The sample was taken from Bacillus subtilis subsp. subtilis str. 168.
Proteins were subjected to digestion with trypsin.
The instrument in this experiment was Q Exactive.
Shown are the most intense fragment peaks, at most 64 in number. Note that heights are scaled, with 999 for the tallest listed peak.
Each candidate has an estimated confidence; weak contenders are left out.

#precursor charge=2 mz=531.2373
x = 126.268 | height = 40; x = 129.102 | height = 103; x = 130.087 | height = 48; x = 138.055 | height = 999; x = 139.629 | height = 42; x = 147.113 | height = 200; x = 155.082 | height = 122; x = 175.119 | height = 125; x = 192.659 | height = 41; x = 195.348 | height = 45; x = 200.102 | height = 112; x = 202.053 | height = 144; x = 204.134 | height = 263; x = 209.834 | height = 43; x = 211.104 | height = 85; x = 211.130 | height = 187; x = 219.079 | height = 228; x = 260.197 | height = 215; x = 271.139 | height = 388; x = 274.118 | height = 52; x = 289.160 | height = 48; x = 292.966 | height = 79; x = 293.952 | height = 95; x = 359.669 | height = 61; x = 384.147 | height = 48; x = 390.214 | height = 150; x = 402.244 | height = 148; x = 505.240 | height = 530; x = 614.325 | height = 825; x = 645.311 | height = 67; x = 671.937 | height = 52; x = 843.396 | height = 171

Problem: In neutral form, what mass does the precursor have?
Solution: The value is 1060.460 Da, the product of (m/z − 1.00728) and 2.

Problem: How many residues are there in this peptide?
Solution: It contains 9 residues.

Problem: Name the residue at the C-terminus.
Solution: Arginine (R).

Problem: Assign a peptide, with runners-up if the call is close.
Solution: AM[Oxidation]NDPDINR, 99%

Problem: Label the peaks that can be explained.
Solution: b2-CH4SO = 155.082, y1 = 175.119, b2 = 219.079, y2 = 289.160, y3 = 402.244, y5 = 614.325, y7 = 843.396

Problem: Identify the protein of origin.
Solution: Uncharacterized protein YrhD (yrhD, O05396), residues 133 to 141.

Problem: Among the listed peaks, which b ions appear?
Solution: b2.

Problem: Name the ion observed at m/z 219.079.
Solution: m/z 219.079 is assigned as b2, that is, the first 2 residues (AM), charge 1+.

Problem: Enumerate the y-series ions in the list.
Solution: y1, y2, y3, y5 and y7.